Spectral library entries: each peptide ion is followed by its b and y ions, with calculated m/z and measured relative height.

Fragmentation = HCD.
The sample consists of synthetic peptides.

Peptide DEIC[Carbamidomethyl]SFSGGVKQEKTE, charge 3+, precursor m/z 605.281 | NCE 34
148.06 43 y1
245.08 79 b2
249.11 19 y2
358.16 9 b3
377.20 8 y3
488.26 5 y9(2+)
506.25 5 y4
531.77 15 y10(2+)
605.31 100 y11(2+)
634.30 5 y5
648.83 18 y12(2+)
728.84 24 y13(2+)
762.40 8 y6
783.37 2 b14(2+)
785.38 8 y14(2+)
918.49 2 y8
975.51 5 y9
1062.54 8 y10
1209.61 4 y11

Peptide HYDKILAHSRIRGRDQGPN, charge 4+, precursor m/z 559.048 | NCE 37
133.06 11 y1
230.11 26 y2
287.14 8 y3
301.13 52 b2
329.17 5 b5(2+)
415.19 8 y4
416.16 14 b3
464.91 3 y12(3+)
497.62 3 b12(3+)
506.77 3 y9(2+)
526.29 20 y14(3+)
544.25 11 b4
563.98 5 y15(3+)
568.66 8 b14(3+)
606.68 46 y16(3+)
628.33 6 y11(2+)
645.02 54 y17(3+)
657.34 15 b5
696.86 12 y12(2+)
699.38 100 y18(3+)
732.38 20 y13(2+)
788.92 22 y14(2+)
841.46 6 b7
845.47 11 y15(2+)

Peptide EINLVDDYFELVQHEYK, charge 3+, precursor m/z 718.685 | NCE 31
147.11 14 y1
243.13 17 b2
310.18 18 y2
357.18 19 b3
439.22 6 y3
458.75 4 y7(2+)
470.26 4 b4
576.28 18 y4
596.80 7 y9(2+)
678.34 14 y10(2+)
704.34 21 y5
735.85 23 y11(2+)
793.36 89 y12(2+)
803.40 34 y6
842.90 100 y13(2+)
899.44 31 y14(2+)
916.49 29 y7
956.46 38 y15(2+)
962.45 8 b8
1045.53 29 y8
1192.60 19 y9
1355.66 5 y10
1585.72 10 y12

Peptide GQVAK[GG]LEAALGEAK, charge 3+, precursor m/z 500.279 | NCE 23
147.11 2 y1
186.09 59 b2
218.15 9 y2
259.15 5 y5(2+)
285.16 18 b3
294.67 4 y6(2+)
299.67 2 b5(2+)
330.19 6 y7(2+)
347.19 2 y3
356.19 5 b4
394.71 2 y8(2+)
404.21 48 y4
420.73 7 b7(2+)
451.25 5 y9(2+)
456.25 8 b8(2+)
491.77 7 b9(2+)
517.30 37 y5
548.31 3 b10(2+)
572.32 23 y10(2+)
588.34 37 y6
598.33 10 b5
607.84 68 y11(2+)
657.37 100 y12(2+)
659.37 55 y7
711.41 8 b6
788.41 22 y8
840.46 6 b7
901.50 13 y9
911.49 4 b8
982.53 7 b9

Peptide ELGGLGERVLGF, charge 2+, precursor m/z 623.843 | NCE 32
166.09 25 y1
223.11 28 y2
243.13 12 b2
300.16 2 b3
336.19 3 y3
357.18 6 b4
445.76 2 y8(2+)
456.25 2 b9(2+)
470.26 1 b5
591.36 10 y5
720.40 9 y6
777.43 100 y7
812.43 4 b8
890.51 15 y8
911.49 7 b9
947.53 17 y9
1004.55 96 y10
1024.58 8 b10
1081.60 4 b11
1117.64 1 y11

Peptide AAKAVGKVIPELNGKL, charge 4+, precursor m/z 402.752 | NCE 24
132.10 13 y1
143.08 6 b2
216.13 3 y4(2+)
260.20 12 y2
272.68 9 y5(2+)
280.19 4 b9(3+)
312.54 13 b10(3+)
317.22 25 y3
342.21 7 b4
355.55 1 b11(3+)
363.24 4 b8(2+)
385.72 4 y7(2+)
419.78 100 b9(2+)
431.26 91 y4
441.28 19 b5
468.31 23 b10(2+)
492.97 2 b15(3+)
498.30 3 b6
532.83 100 b11(2+)
544.35 27 y5
589.37 8 b12(2+)
626.40 4 b7
673.39 3 y6
725.47 5 b8
838.55 10 b9

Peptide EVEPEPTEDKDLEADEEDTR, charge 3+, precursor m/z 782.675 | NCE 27
175.12 2 y1
229.12 24 b2
276.17 25 y2
358.16 14 b3
382.66 1 y6(2+)
391.19 4 y3
418.18 2 y7(2+)
520.24 6 y4
577.76 2 b10(2+)
584.26 2 b5
649.28 11 y5
660.80 2 y11(2+)
718.31 5 y12(2+)
764.31 14 y6
833.36 4 y14(2+)
835.34 20 y7
881.88 98 y15(2+)
946.41 7 y16(2+)
964.39 12 y8
994.93 100 y17(2+)
1059.45 14 y18(2+)
1077.47 3 y9
1154.52 2 b10
1192.50 4 y10
1320.59 2 y11
1435.62 1 y12

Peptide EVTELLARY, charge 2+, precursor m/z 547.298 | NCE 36
182.08 6 y1
229.12 12 b2
330.17 2 b3
338.18 9 y2
409.22 31 y3
522.30 57 y4
635.39 80 y5
764.43 44 y6
865.48 100 y7
964.55 4 y8

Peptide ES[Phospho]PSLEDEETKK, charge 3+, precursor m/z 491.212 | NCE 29
147.11 91 y1
188.63 10 y3(2+)
253.15 10 y4(2+)
275.21 17 y2
297.05 36 b2
317.67 24 y5(2+)
375.19 39 y6(2+)
376.26 60 y3
439.71 63 y7(2+)
496.25 51 y8(2+)
505.30 56 y4
539.77 93 y9(2+)
588.29 84 y10(2+)
634.34 47 y5
749.37 100 y6
878.41 62 y7
991.49 22 y8
1078.53 28 y9

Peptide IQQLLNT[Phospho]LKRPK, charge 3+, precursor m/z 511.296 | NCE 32
147.11 40 y1
242.15 100 b2
244.17 59 y2
321.23 8 y5(2+)
370.21 17 b3
400.27 36 y3
468.75 19 y7(2+)
525.30 38 y8(2+)
528.36 45 y4
581.84 53 y9(2+)
641.45 34 y5
645.87 23 y10(2+)
709.90 16 y11(2+)
710.42 15 b6
936.50 14 y7
1049.59 17 y8

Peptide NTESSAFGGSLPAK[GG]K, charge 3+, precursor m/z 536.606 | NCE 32
147.11 5 y1
216.10 8 b2
279.17 21 y4(2+)
335.72 2 y5(2+)
345.14 2 b3
389.25 12 y2
432.17 1 b4
460.29 9 y3
509.79 1 y9(2+)
519.20 1 b5
557.34 100 y4
590.24 4 b6
670.42 6 y5
737.31 2 b7
757.46 5 y6
814.48 7 y7
871.50 15 y8
1018.57 4 y9
1089.61 1 y10

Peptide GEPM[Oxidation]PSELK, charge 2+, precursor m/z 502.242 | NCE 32
147.11 8 y1
187.07 12 b2
260.20 16 y2
284.12 1 b3
360.68 1 y6(2+)
409.21 100 y7(2+)
476.27 2 y4
573.32 62 y5
720.36 7 y6
817.41 21 y7

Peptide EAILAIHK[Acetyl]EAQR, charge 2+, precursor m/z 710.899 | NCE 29
175.12 12 y1
201.09 33 b2
303.18 3 y2
314.17 39 b3
374.21 11 y3
405.71 25 y6(2+)
427.26 15 b4
462.26 16 y7(2+)
497.78 27 y8(2+)
498.29 37 b5
503.26 19 y4
554.32 45 y9(2+)
610.86 25 y10(2+)
611.38 11 b6
646.38 11 y11(2+)
673.36 40 y5
748.44 7 b7
810.42 100 y6
918.54 6 b8
923.51 62 y7
994.54 72 y8
1047.58 5 b9
1107.63 37 y9
1118.62 5 b10
1220.71 3 y10
1246.68 2 b11